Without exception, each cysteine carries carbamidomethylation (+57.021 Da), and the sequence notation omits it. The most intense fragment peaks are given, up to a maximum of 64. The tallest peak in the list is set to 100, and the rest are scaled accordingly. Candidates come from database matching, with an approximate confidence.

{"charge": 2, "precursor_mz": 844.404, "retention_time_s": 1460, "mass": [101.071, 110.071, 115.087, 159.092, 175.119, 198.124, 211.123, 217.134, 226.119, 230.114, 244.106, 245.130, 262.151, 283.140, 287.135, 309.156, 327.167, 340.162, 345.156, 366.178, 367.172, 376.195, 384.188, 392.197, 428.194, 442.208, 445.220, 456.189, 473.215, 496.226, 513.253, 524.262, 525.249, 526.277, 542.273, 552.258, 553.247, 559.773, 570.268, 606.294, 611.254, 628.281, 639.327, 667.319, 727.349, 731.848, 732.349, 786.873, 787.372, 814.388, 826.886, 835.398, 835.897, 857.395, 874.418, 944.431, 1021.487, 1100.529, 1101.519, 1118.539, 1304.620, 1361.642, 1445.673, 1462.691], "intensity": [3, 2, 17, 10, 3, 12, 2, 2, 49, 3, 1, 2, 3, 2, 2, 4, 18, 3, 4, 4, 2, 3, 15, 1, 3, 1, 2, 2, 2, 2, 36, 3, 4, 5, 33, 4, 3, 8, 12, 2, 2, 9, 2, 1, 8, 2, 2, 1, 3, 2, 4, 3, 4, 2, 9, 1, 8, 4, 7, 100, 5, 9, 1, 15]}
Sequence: PQTGWPFFVDHNSR - very strong, 99%
PTMs: none; Calculated mass: 1686.7903 Da; Bonds covered: 12 of 13; From protein: BAG family molecular chaperone regulator 3 (BAG3, O95817); Residues the ladder does not order: P1-Q2
Annotation: Q immonium 101.071, H immonium 110.071, W immonium 159.092, y1 175.119, a2 198.124, internal PF-CO 217.134, b2 226.119, internal QT 230.114, internal PF 245.130, y2 262.151, internal QTG 287.135, b3-H2O 309.156, b3 327.167, internal TGW 345.156, b4-H2O 366.178, y3 376.195, b4 384.188, internal PFF 392.197, internal TGWP 442.208, internal QTGW 473.215, y4-NH3 496.226, y4 513.253, a5 542.273, b5-H2O 552.258, b5-NH3 553.247, y9²⁺ 559.773, b5 570.268, internal PFFVD 606.294, y5-NH3 611.254, y5 628.281, a6 639.327, b6 667.319, y6 727.349, y12²⁺ 731.848, y12²⁺ M+1 732.349, y13-H2O²⁺ 786.873, b7 814.388, precursor-H2O²⁺ 835.398, precursor-NH3²⁺ 835.897, y7-NH3 857.395, y7 874.418, b8-NH3 944.431, y8 1021.487, y9-H2O 1100.529, y9-NH3 1101.519, y9 1118.539, y10 1304.620, y11 1361.642, y12-NH3 1445.673, y12 1462.691

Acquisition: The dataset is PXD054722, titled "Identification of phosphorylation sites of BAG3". The biological source of the sample is Homo sapiens. Sample conditions: strain: HEK293; material: cells; genotype: BAG3-FLAG + empty Myc vector; extract: anti-FLAG immunoprecipitate, BAG3 gel band, trypsin digest. Digestion was done with trypsin. Recorded with HCD fragmentation (instrument: Q Exactive).